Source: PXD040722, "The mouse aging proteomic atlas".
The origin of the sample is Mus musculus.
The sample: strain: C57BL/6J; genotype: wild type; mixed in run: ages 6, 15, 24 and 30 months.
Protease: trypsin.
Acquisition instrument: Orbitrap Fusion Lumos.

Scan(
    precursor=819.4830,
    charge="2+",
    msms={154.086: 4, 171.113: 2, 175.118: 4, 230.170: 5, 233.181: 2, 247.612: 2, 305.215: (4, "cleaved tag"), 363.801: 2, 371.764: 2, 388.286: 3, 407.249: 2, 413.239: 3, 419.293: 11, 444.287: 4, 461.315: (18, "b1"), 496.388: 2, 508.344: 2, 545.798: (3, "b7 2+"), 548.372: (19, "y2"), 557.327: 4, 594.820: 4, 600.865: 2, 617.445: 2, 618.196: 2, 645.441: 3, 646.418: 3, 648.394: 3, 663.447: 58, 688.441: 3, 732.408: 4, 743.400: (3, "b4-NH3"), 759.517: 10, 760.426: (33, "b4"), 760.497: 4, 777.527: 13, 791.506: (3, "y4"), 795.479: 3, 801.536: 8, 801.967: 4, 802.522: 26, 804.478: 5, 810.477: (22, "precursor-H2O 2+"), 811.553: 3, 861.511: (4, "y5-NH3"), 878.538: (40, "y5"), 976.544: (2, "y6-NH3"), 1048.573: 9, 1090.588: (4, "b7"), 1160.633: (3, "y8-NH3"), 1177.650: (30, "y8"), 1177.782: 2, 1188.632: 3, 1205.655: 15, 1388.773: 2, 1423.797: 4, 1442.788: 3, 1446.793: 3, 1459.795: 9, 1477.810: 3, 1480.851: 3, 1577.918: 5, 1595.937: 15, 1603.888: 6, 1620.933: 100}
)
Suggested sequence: (tmtpro)-RPSDSSRPK(tmtpro) [0.90]
Calculated mass: 1636.9506 Da; Mass error: +0.5 ppm; Cleavages seen: 4 of 8; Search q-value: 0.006; From protein: SNW domain-containing protein 1 (Snw1, Q9CSN1); Position in protein: 516-524; Protein's organism: Mus musculus; Precursor neutral mass: 1636.951 Da